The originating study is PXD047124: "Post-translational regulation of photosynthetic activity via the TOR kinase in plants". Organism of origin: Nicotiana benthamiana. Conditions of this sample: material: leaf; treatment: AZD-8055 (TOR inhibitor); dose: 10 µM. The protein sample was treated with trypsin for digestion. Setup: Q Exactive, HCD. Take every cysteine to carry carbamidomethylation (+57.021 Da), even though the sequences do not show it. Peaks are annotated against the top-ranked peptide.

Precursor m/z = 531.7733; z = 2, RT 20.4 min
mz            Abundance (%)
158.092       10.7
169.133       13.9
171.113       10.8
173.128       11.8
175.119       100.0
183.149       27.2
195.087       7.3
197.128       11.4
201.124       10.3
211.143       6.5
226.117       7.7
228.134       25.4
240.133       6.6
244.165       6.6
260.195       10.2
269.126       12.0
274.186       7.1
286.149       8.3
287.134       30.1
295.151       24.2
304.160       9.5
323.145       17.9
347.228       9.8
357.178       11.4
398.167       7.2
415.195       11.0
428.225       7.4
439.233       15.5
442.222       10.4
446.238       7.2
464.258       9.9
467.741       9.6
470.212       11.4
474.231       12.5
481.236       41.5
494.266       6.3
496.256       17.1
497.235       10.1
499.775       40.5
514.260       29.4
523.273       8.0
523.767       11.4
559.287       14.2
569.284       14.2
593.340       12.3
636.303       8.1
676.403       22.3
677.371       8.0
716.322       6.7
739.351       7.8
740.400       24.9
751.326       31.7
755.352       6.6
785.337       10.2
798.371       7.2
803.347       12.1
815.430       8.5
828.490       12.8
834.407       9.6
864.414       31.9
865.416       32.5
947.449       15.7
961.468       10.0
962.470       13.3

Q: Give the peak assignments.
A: 260.195: y2 +IK | 347.228: y3 +S | 494.266: y4 +M[+15.9949] | 593.340: y5 +V | 740.400: y6 +F | 439.233: y7(2+) +H | 467.741: y8(2+) +G | 496.256: y9(2+) +G | 323.145: b4 | 470.212: b5 +F | 569.284: b6 +V | 716.322: b7 +M[+15.9949] | 803.347: b8 +S | 676.403: y6-CH4SO | 464.258: y9-CH4SO(2+) | 739.351: b8-CH4SO | 785.337: b8-H2O | 158.092: a3 | 295.151: a4 | 442.222: a5 | 499.775: precursor-CH4SO(2+)

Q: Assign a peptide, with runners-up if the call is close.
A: AGGHFVM[+15.9949]SIK, probability 0.99

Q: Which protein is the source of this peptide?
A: Fibrillarin 2 (fib2, Q1EI36), residues 247 to 256.